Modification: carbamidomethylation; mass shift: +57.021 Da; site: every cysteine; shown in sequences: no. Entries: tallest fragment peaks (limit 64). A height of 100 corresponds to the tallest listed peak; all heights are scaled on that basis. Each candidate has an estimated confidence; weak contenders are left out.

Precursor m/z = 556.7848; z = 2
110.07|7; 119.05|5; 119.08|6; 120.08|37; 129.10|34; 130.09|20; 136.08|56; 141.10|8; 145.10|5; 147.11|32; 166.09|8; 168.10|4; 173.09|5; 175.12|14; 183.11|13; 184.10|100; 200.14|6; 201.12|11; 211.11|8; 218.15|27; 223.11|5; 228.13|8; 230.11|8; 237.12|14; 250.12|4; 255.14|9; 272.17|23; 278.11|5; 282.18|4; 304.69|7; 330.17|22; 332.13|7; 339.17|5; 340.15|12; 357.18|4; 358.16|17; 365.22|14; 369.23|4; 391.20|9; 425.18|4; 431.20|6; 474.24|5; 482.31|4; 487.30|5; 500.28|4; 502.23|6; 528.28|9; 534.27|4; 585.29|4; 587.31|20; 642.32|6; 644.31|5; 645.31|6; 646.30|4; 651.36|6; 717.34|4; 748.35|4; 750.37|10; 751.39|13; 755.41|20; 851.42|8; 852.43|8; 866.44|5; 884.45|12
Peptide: K[+100.0160]ELNYFAK - very high, 99%
Modified residues: succinylation on K1 | Formula: C52H77N11O16 | Theoretical neutral mass: 1111.5550 Da | Precursor mass error: +0.1 ppm | Bonds covered: 7 of 7 | From protein: Phosphoglycerate kinase 1 (Pgk1, P09411) | Residues: 192-199 | Precursor neutral mass: 1111.555 Da | Residues whose order the peaks leave open: none
Labelled peaks: 120.08 is immonium F, 129.10 is y1-H2O, 130.09 is y1-NH3, 136.08 is immonium Y, 147.11 is y1, 200.14 is y2-H2O, 201.12 is a1, 218.15 is y2, 330.17 is a2, 339.17 is internal-ELN-H2O, 340.15 is b2-H2O, 357.18 is internal-ELN, 358.16 is b2, 365.22 is y3, 391.20 is internal-LNY, 425.18 is internal-NYF, 528.28 is y4, 585.29 is b4, 642.32 is y5, 748.35 is b5, 755.41 is y6, 866.44 is y7-H2O, 884.45 is y7

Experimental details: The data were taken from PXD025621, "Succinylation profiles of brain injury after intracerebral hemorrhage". The sample was sourced from Mus musculus. Digested with trypsin. The instrument was Q Exactive HF, and the fragmentation method was HCD.